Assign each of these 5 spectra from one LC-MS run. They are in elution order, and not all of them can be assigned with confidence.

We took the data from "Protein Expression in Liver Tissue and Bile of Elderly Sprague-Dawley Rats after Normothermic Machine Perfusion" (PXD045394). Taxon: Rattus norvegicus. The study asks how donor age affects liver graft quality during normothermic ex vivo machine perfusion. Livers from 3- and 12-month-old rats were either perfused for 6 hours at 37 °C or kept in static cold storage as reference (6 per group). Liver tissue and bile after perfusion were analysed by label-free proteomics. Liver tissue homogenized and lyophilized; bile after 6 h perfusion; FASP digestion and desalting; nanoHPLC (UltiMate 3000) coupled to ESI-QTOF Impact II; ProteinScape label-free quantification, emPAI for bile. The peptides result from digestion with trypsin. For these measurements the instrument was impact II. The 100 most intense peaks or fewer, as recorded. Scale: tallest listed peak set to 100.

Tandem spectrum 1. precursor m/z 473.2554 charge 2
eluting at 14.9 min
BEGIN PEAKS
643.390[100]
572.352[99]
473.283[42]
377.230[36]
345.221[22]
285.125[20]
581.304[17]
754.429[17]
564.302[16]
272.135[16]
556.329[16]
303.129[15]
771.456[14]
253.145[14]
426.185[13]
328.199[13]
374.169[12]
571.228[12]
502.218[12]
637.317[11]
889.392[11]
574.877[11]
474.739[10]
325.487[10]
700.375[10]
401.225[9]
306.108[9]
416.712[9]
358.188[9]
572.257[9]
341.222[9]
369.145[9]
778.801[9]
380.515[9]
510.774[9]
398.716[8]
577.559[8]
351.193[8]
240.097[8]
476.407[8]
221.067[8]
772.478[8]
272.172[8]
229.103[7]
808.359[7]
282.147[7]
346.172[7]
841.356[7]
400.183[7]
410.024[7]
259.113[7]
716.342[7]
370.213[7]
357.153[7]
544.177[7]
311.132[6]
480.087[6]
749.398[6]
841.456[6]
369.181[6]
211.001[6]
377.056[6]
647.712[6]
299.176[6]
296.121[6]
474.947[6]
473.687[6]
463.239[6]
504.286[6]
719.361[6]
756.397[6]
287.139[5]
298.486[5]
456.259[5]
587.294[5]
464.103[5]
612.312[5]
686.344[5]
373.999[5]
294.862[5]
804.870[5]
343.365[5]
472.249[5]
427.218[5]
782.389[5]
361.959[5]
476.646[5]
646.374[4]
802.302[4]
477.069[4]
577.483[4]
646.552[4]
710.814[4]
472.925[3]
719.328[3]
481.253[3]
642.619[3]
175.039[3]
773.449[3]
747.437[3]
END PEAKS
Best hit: SSQAVQAVR (0.95)
Calculated mass: 944.5039 Da; Species: Rattus norvegicus
Fragment annotation: y3 at 345.221 | y5 at 572.352 | y6 at 643.390 | y7 at 771.456 | b3 at 303.129 | b4 at 374.169 | y3-NH3 at 328.199 | y4-NH3 at 456.259 | y7-NH3 at 754.429 | y8-NH3 at 841.456 | b3-H2O at 285.125 | a4 at 346.172

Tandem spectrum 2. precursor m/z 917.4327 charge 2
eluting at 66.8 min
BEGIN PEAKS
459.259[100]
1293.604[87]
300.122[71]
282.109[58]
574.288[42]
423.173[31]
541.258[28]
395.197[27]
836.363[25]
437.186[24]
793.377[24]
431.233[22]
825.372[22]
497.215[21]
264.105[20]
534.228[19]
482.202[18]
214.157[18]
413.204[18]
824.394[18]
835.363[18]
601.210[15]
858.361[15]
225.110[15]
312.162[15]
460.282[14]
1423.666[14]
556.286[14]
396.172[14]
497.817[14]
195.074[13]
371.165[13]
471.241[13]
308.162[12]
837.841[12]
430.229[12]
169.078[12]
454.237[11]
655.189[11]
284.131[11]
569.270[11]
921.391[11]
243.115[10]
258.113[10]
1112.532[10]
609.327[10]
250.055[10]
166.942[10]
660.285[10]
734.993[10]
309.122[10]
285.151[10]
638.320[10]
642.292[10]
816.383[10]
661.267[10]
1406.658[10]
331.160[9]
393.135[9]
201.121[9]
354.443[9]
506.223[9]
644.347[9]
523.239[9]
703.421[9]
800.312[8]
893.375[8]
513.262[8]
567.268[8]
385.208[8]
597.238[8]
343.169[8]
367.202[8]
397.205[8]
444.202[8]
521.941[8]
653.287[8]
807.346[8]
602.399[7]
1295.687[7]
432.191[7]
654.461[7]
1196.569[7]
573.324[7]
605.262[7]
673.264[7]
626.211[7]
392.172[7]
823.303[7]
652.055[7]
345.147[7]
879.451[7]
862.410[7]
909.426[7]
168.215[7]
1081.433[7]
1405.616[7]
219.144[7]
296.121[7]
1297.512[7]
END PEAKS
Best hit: DPSLQPWSVSYDPGSAK (0.90)
Calculated mass: 1832.8581 Da; Species: Rattus norvegicus
Fragment annotation: y5 at 459.259 | y6 at 574.288 | y11 at 1196.569 | y12 at 1293.604 | b3 at 300.122 | b4 at 413.204 | b5 at 541.258 | b6 at 638.320 | b7 at 824.394 | y2-NH3 at 201.121 | y6-H2O at 556.286 | y8-NH3 at 807.346 | b2-H2O at 195.074 | b3-H2O at 282.109 | b4-H2O at 395.197 | a4 at 385.208

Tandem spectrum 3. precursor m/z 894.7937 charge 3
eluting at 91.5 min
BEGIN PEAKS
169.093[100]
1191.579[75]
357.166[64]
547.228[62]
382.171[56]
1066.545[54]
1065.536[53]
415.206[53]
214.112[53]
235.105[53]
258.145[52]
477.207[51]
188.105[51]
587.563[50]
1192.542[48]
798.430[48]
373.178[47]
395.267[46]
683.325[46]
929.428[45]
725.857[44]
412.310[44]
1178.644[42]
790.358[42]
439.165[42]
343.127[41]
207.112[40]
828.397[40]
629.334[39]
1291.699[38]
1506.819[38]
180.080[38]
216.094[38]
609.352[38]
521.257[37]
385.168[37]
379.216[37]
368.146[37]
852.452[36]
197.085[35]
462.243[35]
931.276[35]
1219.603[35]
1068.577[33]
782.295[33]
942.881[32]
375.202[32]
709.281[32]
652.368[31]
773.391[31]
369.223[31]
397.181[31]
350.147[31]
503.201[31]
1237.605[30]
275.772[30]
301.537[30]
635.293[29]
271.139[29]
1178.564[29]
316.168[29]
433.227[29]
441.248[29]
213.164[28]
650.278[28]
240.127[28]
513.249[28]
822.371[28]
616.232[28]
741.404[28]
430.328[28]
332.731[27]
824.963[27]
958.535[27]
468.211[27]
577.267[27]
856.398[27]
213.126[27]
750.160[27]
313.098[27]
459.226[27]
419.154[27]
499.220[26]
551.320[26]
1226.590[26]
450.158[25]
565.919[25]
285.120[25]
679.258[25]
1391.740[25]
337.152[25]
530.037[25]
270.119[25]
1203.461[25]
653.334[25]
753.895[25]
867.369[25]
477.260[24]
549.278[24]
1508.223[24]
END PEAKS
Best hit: FSVDNSISQSIGGVILFHETLYQK (0.75)
Fragment annotation: y4 at 551.320 | y5 at 652.368 | y8 at 1065.536 | y10 at 1291.699 | b2 at 235.105 | b6 at 650.278 | b11 at 1178.564 | b20^2+ at 1066.545 | y2-NH3 at 258.145 | b3-H2O at 316.168 | a2 at 207.112

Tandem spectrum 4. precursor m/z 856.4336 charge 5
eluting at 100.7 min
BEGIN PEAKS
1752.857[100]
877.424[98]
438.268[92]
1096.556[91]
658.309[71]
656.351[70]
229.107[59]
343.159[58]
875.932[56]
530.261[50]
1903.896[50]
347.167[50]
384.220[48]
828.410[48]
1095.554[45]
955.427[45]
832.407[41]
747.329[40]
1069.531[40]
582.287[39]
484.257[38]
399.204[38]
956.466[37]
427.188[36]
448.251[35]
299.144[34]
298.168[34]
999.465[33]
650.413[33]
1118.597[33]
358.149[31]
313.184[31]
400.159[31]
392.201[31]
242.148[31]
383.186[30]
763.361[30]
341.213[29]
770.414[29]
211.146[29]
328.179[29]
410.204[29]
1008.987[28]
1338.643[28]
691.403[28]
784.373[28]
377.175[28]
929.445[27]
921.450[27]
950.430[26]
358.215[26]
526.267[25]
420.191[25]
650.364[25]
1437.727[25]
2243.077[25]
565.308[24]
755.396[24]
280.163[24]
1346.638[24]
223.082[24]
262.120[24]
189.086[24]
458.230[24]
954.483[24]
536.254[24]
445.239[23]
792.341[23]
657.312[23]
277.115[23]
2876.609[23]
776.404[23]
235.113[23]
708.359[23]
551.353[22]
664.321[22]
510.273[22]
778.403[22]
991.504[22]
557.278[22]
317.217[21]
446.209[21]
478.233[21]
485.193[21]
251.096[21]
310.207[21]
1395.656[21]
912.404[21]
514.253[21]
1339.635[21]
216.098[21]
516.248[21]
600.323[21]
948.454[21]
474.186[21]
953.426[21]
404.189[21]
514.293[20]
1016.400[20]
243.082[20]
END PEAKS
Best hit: [+43.0058]-AFVTHGGANGLYEAIYHGIPMIGIPLFGDQPDNIAHMVAK (0.40)
Fragment annotation: y3 at 317.217 | y4 at 448.251 | y6 at 656.351 | y10 at 1095.554 | y12 at 1338.643 | y13 at 1395.656 | y15^2+ at 828.410 | y16 at 1752.857 | y21^3+ at 755.396 | b2 at 262.120 | b8 at 784.373 | b10 at 955.427 | b21 at 2243.077 | y14-NH3^2+ at 763.361 | b19-NH3^2+ at 999.465 | y12 isotope at 1339.635

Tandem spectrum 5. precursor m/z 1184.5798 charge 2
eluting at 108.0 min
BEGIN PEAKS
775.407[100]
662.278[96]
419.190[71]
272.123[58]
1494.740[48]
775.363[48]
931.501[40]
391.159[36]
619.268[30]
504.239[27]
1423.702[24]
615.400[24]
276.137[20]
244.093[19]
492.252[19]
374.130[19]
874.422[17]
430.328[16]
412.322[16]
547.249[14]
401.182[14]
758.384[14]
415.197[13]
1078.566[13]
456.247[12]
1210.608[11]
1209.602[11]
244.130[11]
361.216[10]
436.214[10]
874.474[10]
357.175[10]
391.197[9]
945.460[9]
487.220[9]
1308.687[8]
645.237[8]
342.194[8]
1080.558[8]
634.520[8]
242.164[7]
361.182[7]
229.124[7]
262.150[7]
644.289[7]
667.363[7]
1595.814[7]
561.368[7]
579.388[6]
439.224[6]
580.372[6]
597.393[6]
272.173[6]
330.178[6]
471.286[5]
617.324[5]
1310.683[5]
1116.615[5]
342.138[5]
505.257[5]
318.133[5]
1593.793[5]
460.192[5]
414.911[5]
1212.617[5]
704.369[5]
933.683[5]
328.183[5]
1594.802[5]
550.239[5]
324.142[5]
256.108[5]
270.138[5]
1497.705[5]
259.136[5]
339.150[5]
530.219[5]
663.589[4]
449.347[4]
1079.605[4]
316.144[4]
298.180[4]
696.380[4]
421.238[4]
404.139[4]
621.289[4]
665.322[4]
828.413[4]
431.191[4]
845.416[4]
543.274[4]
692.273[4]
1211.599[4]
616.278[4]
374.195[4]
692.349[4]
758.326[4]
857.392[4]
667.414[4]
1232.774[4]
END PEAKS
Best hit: [+43.0058]-DLFQDLVADVMFGVPSVMVSR (0.90)
Calculated mass: 2367.1603 Da; Species: Rattus norvegicus
Fragment annotation: y2 at 262.150 | y3 at 361.216 | y4 at 492.252 | y7 at 775.407 | y8 at 874.474 | y9 at 931.501 | y10 at 1078.566 | y11 at 1209.602 | y12 at 1308.687 | y13 at 1423.702 | y14 at 1494.740 | y15 at 1593.793 | b2 at 272.123 | b3 at 419.190 | b4 at 547.249 | b5 at 662.278 | b6 at 775.363 | b7 at 874.422 | b8 at 945.460 | y7-NH3 at 758.384 | b3-H2O at 401.182 | b4-NH3 at 530.219 | b5-NH3 at 645.237 | b6-NH3 at 758.326 | b7-NH3 at 857.392 | a2 at 244.130 | a3 at 391.197 | int(QD) at 244.093 | int(DLV) at 328.183 | int(QDL) at 357.175 | int(FQD) at 391.159 | int(PSVM) at 415.197 | int(QDLV) at 456.247 | y11 isotope at 1210.608 | y15 isotope at 1594.802 | y15 2nd isotope at 1595.814